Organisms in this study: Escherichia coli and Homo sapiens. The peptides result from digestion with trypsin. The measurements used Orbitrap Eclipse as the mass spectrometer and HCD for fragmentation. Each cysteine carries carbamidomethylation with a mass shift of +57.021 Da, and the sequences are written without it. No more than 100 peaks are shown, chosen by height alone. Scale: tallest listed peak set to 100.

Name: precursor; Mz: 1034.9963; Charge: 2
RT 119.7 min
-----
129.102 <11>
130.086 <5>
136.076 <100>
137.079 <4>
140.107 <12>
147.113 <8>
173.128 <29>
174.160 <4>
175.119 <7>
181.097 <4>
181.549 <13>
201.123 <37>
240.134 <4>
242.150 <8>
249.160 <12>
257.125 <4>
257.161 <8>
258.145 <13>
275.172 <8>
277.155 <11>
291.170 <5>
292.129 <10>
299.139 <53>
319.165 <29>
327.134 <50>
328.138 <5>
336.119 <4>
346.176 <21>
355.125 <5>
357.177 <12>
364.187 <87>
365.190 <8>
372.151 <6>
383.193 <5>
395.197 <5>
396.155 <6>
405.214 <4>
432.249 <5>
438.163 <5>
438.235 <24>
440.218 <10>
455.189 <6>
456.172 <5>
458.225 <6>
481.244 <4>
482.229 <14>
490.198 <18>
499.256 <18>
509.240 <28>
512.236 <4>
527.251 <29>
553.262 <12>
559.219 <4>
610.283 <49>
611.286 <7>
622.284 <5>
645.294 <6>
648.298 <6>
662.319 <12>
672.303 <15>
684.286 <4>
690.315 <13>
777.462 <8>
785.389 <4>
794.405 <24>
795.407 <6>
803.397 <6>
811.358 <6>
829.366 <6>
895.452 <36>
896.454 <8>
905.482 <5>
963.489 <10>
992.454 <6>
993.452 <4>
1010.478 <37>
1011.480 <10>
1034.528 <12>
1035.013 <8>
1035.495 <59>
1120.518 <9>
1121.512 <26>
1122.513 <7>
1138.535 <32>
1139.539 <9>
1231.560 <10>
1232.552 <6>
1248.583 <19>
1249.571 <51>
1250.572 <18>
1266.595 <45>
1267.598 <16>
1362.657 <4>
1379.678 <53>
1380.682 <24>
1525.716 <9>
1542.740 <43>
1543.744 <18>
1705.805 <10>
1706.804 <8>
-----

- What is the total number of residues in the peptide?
  Peptide length = 16 residues.

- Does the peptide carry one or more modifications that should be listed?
  Yes. The peptide carries the following: propionylation on K11.

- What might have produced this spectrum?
  1. SLYYYIQQDTK(prop)GDYQK	90%

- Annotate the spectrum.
  147.113 -> y1 | 275.172 -> y2 | 438.235 -> y3 | 553.262 -> y4 | 610.283 -> y5 | 794.405 -> y6 | 895.452 -> y7 | 1010.478 -> y8 | 1138.535 -> y9 | 1266.595 -> y10 | 1379.678 -> y11 | 1542.740 -> y12 | 1705.805 -> y13 | 201.123 -> b2 | 364.187 -> b3 | 527.251 -> b4 | 690.315 -> b5 | 803.397 -> b6 | 129.102 -> y1-H2O | 130.086 -> y1-NH3 | 257.161 -> y2-H2O | 258.145 -> y2-NH3 | 1120.518 -> y9-H2O | 1121.512 -> y9-NH3 | 1248.583 -> y10-H2O | 1249.571 -> y10-NH3 | 1362.657 -> y11-NH3 | 1525.716 -> y12-NH3 | 346.176 -> b3-H2O | 509.240 -> b4-H2O | 672.303 -> b5-H2O | 785.389 -> b6-H2O | 173.128 -> a2 | 499.256 -> a4 | 662.319 -> a5 | 242.150 -> internal-IQ | 249.160 -> internal-LY-CO | 257.125 -> internal-QQ | 277.155 -> internal-LY | 292.129 -> internal-YQ | 299.139 -> internal-YY-CO | 327.134 -> internal-YY | 336.119 -> internal-GDY | 357.177 -> internal-K(prop)GD | 372.151 -> internal-QQD | 405.214 -> internal-YIQ | 440.218 -> internal-LYY | 458.225 -> internal-DTK(prop)G | 490.198 -> internal-YYY | 136.076 -> Y immonium | 137.079 -> Y immonium isotope | 328.138 -> internal-YY isotope | 365.190 -> b3 isotope | 611.286 -> y5 isotope | 795.407 -> y6 isotope | 896.454 -> y7 isotope | 1011.480 -> y8 isotope | 1122.513 -> y9-NH3 isotope | 1139.539 -> y9 isotope | 1250.572 -> y10-NH3 isotope | 1267.598 -> y10 isotope | 1380.682 -> y11 isotope | 1543.744 -> y12 isotope | 1706.804 -> y13 isotope

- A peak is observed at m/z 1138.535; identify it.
  The ion observed at m/z 1138.535 is y9. It represents the last 9 residues (QDTKGDYQK), charge 1+.

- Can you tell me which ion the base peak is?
  The peak at m/z 136.076 comes from Y immonium, that is, the immonium ion of tyrosine.

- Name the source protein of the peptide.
  Annexin A2 (ANXA2, P07355, Homo sapiens), residues 314 to 329 (other genes whose proteins hold it: 1).

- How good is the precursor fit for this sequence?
  Theoretical m/z 1034.9967; mass error -0.4 ppm.